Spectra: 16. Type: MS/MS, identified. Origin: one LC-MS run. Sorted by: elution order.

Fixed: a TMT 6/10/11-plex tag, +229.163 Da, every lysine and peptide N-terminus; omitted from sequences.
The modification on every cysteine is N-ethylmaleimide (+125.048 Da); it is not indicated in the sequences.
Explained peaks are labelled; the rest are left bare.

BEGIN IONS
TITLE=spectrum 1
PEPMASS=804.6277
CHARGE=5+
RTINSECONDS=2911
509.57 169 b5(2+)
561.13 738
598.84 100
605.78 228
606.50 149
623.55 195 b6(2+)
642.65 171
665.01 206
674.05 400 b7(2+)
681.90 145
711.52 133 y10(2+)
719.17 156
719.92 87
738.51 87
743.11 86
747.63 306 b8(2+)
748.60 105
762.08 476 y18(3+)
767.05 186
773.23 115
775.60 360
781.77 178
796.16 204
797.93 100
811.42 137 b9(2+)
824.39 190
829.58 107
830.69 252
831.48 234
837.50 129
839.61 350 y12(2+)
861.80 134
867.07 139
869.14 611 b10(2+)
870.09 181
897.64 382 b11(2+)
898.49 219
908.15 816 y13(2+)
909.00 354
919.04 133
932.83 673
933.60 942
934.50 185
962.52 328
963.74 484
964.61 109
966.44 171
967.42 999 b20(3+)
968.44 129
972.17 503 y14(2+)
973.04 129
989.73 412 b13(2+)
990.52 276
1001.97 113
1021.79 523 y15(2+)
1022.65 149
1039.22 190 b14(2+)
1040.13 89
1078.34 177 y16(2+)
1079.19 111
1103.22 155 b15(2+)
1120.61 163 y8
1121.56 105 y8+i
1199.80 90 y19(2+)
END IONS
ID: KTETVCTFQDGALVQHQQWDGKESTITR - almost certain, 99%
Error: +4.8 ppm
Intensity explained: 44%
Source protein: Fatty acid-binding protein 5 (Fabp5, Q05816)
Measured neutral mass: 4018.102 Da

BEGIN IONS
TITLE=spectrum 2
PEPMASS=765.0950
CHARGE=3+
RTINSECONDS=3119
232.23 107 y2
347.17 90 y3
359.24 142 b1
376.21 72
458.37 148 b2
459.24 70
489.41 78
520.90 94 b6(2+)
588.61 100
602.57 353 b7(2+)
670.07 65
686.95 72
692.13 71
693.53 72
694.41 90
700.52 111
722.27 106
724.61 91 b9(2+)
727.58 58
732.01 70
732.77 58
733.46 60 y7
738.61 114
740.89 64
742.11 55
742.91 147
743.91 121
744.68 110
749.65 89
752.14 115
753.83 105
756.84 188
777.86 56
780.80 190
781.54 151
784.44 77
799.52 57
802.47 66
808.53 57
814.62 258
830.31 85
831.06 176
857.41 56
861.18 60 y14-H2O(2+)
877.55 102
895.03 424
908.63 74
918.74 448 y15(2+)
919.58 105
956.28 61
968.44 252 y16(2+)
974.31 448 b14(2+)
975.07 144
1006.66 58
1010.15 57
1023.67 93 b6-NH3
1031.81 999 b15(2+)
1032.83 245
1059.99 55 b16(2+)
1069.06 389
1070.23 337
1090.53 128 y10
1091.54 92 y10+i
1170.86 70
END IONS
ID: EVPAGKYPFIVTADDGR - almost certain, 99%
Error: +4.9 ppm
Intensity explained: 40%
Measured neutral mass: 2292.263 Da

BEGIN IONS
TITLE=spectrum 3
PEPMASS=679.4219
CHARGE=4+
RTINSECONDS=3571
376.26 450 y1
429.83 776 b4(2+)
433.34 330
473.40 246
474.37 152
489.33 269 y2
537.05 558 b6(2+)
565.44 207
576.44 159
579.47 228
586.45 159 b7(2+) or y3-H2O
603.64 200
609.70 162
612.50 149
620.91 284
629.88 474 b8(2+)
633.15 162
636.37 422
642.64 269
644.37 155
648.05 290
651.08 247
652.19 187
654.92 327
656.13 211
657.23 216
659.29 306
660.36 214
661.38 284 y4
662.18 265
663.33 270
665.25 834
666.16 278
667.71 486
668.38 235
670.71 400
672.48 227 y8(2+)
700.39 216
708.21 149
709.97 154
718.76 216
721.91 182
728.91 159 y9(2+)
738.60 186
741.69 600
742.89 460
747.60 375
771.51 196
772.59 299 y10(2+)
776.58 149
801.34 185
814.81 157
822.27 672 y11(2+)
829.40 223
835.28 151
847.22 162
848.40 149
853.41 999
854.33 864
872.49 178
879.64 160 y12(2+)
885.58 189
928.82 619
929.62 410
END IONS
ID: VKGDVDVSLPKVEGDLK - almost certain, 99%
Error: +6.8 ppm
Intensity explained: 23%
Source protein: AHNAK nucleoprotein (Ahnak, E9Q616)
Measured neutral mass: 2713.658 Da

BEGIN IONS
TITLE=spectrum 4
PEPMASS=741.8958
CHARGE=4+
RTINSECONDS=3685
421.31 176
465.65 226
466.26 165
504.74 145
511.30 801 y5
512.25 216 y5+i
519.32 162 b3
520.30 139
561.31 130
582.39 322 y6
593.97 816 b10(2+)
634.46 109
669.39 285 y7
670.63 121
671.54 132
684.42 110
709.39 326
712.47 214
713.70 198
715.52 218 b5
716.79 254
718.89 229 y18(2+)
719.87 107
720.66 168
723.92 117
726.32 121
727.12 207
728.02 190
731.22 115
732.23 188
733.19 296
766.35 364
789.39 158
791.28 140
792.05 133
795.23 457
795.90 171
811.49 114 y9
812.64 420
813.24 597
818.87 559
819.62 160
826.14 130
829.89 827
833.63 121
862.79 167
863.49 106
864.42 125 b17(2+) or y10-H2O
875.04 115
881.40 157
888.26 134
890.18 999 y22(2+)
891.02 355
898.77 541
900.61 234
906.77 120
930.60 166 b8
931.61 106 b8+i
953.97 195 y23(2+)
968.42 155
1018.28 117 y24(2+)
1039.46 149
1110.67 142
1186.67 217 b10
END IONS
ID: FAAPVSGAQQPSASAGAAAAAAAAASAPAAPR - highly likely, 90%
Error: +4.2 ppm
Intensity explained: 33%
Source protein: E3 ubiquitin-protein ligase ZNRF2 (Znrf2, Q71FD5)
Measured neutral mass: 2963.554 Da

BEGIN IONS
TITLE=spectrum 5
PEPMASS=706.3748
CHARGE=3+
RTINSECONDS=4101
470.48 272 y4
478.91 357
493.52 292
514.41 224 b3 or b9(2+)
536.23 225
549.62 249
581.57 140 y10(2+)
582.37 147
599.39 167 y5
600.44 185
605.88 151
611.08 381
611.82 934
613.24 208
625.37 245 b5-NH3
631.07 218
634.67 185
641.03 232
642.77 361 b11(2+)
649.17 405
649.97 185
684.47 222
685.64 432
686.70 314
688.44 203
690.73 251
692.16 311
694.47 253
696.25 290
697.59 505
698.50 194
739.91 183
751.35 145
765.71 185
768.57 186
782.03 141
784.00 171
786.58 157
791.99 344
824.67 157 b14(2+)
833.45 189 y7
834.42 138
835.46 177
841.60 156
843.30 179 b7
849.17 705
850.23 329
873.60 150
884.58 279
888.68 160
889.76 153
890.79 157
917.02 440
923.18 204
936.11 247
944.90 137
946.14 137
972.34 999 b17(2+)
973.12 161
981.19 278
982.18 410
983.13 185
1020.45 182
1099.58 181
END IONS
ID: GVQGASNLAAWSM[Oxidation]EPVVR - highly likely, 90%
Error: +4.1 ppm
Intensity explained: 18%
Source protein: Perilipin-1 (Plin1, Q8CGN5)
Measured neutral mass: 2116.103 Da

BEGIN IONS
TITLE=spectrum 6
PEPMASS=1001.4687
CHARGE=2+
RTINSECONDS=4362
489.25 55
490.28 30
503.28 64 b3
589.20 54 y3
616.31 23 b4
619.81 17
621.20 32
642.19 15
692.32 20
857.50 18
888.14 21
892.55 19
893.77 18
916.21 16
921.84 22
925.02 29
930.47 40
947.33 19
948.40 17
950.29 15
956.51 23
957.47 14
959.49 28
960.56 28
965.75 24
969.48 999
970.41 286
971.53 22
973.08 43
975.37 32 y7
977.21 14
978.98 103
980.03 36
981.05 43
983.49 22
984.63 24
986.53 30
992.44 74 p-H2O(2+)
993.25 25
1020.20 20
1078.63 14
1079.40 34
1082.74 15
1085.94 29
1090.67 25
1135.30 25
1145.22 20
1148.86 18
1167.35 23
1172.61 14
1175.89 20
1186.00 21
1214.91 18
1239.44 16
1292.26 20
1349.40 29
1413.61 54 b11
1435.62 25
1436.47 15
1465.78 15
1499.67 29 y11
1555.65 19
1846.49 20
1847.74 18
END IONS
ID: GTDIM[Oxidation]YTGTLDCWR - highly likely, 90%
Error: +2.7 ppm
Intensity explained: 11%
Source protein: ADP/ATP translocase 2 (Slc25a5, P51881)
Measured neutral mass: 2000.923 Da

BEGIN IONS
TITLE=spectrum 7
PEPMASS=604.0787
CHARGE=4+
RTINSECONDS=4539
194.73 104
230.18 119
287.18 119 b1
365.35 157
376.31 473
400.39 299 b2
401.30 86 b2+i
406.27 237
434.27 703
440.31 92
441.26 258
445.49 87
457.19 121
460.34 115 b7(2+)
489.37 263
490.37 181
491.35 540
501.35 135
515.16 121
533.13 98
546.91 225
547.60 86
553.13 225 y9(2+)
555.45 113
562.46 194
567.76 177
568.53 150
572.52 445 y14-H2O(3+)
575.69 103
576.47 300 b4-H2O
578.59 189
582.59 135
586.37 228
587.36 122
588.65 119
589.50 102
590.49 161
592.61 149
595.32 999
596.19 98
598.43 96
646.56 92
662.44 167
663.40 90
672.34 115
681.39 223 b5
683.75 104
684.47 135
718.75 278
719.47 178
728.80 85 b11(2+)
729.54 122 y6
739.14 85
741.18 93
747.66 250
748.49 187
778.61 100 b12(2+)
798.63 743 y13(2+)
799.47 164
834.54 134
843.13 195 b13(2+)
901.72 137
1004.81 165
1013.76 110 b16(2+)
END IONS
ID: GLPPSHTQFDFVELLDGRR - almost certain, 99%
Error: +4.3 ppm
Intensity explained: 25%
Source protein: Teneurin-4 (Tenm4, Q3UHK6)
Measured neutral mass: 2412.286 Da

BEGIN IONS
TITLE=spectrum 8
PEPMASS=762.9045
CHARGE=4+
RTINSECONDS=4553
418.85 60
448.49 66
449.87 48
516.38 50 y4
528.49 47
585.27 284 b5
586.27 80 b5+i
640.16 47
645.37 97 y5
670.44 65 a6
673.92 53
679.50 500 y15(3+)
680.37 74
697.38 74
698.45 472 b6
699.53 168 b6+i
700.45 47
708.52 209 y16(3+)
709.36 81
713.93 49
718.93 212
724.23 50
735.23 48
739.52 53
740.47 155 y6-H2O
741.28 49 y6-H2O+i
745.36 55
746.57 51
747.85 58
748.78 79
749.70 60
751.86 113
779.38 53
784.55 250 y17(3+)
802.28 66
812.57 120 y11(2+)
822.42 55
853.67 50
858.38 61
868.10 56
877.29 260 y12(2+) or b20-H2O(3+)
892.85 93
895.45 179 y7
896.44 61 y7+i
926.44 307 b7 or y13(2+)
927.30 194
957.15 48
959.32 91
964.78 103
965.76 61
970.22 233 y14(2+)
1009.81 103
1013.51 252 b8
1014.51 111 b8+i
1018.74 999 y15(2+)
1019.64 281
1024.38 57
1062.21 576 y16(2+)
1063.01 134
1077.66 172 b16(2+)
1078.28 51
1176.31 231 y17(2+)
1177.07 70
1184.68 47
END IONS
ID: GSPGGLCSPSVEEKLEHLENQVR - almost certain, 99%
Error: +4.5 ppm
Intensity explained: 66%
Source protein: BRI3-binding protein (Bri3bp, Q8BXV2)
Measured neutral mass: 3047.589 Da

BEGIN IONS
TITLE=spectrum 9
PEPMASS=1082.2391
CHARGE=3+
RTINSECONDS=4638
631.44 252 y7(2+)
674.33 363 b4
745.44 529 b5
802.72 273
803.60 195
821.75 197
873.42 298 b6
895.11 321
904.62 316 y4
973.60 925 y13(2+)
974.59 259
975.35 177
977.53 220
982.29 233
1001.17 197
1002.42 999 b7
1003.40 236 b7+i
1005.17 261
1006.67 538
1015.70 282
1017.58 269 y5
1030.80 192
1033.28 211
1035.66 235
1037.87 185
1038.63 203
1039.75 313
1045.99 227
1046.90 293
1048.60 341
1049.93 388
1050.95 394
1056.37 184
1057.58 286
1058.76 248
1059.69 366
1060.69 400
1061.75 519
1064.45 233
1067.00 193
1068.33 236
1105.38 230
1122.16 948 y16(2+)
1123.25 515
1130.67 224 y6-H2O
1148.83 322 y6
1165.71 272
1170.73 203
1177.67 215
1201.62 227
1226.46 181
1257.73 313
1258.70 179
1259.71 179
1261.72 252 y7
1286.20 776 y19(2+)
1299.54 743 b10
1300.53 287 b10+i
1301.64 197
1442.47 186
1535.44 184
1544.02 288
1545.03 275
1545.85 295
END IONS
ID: IESDAQEPAEPEDDLDIMLGNKK - almost certain, 99%
Error: +5.1 ppm
Intensity explained: 38%
Source protein: Eukaryotic translation initiation factor 2 subunit 2 (Eif2s2, Q99L45)
Measured neutral mass: 3243.695 Da

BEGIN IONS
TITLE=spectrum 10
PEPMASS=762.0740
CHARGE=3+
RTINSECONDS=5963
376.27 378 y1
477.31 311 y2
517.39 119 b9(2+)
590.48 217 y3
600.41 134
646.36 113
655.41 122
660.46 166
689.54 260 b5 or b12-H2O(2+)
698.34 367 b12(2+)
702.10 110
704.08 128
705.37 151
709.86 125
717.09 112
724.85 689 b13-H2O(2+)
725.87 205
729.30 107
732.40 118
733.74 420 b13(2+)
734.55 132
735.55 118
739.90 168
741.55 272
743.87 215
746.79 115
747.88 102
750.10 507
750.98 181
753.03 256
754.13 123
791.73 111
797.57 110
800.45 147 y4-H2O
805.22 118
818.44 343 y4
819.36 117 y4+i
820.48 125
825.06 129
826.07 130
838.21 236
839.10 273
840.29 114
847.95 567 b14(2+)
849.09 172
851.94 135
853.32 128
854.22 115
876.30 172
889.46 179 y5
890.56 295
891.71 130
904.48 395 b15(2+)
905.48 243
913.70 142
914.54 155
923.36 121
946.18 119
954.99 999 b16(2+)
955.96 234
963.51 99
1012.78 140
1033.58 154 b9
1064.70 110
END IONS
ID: AAFGLSEAGFNTACLTK - highly likely, 90%
Error: +1.2 ppm
Intensity explained: 43%
Source protein: Succinate dehydrogenase [ubiquinone] flavoprotein subunit, mitochondrial (Sdha, Q8K2B3)
Measured neutral mass: 2283.200 Da

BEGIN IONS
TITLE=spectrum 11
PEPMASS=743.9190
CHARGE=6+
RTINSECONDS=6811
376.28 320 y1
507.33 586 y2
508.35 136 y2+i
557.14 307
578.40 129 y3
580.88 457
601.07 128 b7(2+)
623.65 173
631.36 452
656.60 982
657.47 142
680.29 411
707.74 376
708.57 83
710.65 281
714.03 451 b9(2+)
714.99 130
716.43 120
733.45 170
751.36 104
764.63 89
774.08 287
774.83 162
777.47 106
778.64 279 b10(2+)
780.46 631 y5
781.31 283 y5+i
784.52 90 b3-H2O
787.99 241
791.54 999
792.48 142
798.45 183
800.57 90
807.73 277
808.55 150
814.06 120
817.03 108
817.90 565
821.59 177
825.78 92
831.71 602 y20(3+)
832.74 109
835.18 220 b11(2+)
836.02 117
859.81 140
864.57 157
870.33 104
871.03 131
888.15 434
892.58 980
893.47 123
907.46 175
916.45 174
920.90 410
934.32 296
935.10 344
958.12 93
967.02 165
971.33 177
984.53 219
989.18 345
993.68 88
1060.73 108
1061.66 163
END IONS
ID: QSKPVTTPEEIAQVATISANGDKDIGNIISDAMK - highly likely, 90%
Error: +4.6 ppm
Intensity explained: 23%
Source protein: 60 kDa heat shock protein, mitochondrial (Hspd1, P63038)
Measured neutral mass: 4457.470 Da

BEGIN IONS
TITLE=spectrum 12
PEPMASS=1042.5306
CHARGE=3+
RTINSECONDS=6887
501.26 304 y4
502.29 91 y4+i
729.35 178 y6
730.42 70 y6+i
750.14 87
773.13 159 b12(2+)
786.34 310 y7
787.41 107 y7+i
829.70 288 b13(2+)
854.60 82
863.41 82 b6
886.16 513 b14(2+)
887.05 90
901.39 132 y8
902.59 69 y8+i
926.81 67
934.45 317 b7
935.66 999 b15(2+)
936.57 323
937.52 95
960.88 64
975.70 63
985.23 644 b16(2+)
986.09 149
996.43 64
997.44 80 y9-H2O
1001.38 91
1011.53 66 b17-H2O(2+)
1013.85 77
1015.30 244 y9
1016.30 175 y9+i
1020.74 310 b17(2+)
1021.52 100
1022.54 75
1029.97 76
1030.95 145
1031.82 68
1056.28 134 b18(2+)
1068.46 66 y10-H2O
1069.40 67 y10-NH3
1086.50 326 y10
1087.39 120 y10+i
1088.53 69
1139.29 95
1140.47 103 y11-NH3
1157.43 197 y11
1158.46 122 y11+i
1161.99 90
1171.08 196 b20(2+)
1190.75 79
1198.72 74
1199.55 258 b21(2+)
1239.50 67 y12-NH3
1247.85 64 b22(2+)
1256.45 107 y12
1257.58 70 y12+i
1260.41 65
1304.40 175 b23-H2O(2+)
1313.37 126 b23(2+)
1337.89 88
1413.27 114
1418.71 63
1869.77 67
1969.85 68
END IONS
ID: NM[Oxidation]ITGTAPLDGCILVVAANDGPMPQTR - highly likely, 90%
Error: +4.5 ppm
Intensity explained: 74%
Source protein: Elongation factor Tu, mitochondrial (Tufm, Q8BFR5)
Measured neutral mass: 3124.570 Da

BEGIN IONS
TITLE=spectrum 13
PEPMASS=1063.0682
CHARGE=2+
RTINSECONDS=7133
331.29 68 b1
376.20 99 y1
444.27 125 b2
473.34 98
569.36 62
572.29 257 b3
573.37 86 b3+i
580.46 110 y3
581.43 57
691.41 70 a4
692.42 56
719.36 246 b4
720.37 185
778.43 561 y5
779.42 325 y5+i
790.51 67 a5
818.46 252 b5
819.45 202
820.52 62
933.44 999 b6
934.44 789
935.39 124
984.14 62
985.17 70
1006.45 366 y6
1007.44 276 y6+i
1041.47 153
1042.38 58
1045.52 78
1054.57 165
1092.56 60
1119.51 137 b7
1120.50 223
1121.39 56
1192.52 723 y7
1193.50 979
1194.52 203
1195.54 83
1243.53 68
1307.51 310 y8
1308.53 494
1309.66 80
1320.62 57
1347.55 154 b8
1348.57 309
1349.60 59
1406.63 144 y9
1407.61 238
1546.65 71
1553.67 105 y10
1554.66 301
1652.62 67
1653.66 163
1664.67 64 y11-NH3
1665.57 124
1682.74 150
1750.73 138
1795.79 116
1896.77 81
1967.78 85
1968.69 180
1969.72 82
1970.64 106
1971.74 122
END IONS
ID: TIQFVDWCPTGFK - almost certain, 99%
Error: +4.6 ppm
Intensity explained: 44%
Measured neutral mass: 2124.122 Da

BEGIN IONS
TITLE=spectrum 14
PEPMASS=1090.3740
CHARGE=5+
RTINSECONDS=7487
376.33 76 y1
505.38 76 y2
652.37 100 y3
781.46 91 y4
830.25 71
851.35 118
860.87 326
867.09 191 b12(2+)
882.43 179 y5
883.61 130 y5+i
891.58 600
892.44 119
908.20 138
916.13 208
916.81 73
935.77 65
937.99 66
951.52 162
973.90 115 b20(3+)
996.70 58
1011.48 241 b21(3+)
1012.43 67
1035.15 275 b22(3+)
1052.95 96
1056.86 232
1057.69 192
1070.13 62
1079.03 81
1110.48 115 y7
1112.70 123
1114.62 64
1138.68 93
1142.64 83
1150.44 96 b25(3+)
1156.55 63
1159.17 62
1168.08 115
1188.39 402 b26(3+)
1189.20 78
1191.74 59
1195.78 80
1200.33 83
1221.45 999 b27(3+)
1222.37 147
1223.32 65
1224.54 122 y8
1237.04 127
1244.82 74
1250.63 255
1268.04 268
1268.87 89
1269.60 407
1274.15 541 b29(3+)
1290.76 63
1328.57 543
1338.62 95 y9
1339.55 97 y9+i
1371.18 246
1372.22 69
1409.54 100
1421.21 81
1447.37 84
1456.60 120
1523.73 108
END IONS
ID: SGINPFDSQEAKPYKNDPEILAMTNLVSAYQNNDITEFEK - almost certain, 99%
Error: +5.2 ppm
Intensity explained: 38%
Source protein: COP9 signalosome complex subunit 2 (Cops2, P61202)
Measured neutral mass: 5446.834 Da

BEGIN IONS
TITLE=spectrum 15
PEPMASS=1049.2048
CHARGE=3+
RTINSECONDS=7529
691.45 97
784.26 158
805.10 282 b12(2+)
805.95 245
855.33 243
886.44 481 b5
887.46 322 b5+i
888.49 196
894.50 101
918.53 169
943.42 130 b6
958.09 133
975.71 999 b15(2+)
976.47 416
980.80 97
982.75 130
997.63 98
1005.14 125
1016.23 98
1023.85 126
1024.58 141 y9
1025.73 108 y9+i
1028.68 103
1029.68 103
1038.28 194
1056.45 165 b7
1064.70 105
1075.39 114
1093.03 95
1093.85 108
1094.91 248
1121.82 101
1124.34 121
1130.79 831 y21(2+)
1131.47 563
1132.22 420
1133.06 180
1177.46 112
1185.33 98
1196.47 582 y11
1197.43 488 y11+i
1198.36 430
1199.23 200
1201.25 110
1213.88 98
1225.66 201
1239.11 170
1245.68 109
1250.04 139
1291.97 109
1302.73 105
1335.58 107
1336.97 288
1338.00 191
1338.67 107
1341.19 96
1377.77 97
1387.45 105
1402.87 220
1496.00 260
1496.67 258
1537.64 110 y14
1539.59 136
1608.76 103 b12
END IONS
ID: ICTVDGIPARLDILDTAGQEEFGAMR - highly likely, 90%
Error: +4.4 ppm
Intensity explained: 35%
Source protein: Ras-related protein R-Ras (Rras, P10833)
Measured neutral mass: 3144.593 Da

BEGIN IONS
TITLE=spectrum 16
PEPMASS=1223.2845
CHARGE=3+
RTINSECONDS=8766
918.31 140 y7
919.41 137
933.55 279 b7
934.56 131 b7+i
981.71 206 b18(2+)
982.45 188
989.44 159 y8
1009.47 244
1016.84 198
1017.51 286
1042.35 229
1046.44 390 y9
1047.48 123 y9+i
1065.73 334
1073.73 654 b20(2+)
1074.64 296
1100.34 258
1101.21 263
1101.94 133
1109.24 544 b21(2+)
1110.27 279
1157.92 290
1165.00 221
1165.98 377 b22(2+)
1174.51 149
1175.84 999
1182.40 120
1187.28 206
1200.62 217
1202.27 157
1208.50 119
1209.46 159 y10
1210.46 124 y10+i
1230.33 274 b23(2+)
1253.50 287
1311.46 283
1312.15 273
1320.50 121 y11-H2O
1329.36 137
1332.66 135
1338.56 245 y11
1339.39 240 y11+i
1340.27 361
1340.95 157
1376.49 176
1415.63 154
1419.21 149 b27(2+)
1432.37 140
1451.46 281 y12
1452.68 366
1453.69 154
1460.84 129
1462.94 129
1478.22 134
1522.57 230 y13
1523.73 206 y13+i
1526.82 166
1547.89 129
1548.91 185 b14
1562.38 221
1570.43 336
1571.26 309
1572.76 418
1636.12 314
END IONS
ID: VLGAHILGPGAGEM[Oxidation]VNEAALALEYGASCEDIAR - highly likely, 90%
Error: +2.5 ppm
Intensity explained: 34%
Source protein: Dihydrolipoyl dehydrogenase, mitochondrial (Dld, O08749)
Measured neutral mass: 3666.832 Da

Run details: The sample comes from Mus musculus. Tissue homogenized with TCEP and iodoacetamide or NEM alkylation, LysC/trypsin digestion, C18 SPE; nanoLC C18 180 min gradient, data-dependent MS/MS on Orbitrap (Fusion/Velos), some experiments with TMT SPS-MS3 quantitation. The sample was digested using trypsin. Fragmentation was carried out by CID, with LTQ Orbitrap Velos as the instrument. Fragment m/z values are accurate only to about 0.5.